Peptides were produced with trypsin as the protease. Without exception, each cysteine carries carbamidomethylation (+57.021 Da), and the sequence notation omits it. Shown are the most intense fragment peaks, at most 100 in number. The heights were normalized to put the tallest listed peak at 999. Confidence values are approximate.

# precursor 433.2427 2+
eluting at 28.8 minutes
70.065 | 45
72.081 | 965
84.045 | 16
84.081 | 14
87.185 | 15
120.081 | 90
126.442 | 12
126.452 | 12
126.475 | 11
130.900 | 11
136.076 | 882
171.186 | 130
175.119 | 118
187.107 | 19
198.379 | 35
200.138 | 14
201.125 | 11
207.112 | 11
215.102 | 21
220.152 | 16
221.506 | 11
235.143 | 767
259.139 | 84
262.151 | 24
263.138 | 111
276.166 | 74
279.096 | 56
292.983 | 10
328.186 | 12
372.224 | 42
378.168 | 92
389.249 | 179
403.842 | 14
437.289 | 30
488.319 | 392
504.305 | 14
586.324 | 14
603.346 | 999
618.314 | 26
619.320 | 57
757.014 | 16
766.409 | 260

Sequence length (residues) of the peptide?
Length: 7 residues.

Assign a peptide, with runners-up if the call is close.
VYDVLTR - secure

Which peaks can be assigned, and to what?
{"imm V": 72.08, "imm Y": 136.08, "y1": 175.12, "internal DV-CO": 187.11, "internal DV": 215.10, "a2": 235.14, "y2-NH3": 259.14, "b2": 263.14, "y2": 276.17, "internal YD": 279.10, "internal DVL": 328.19, "y3-NH3": 372.22, "b3": 378.17, "y3": 389.25, "y4": 488.32, "y5-NH3": 586.32, "y5": 603.35, "y6": 766.41}

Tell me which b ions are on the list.
b2 and b3.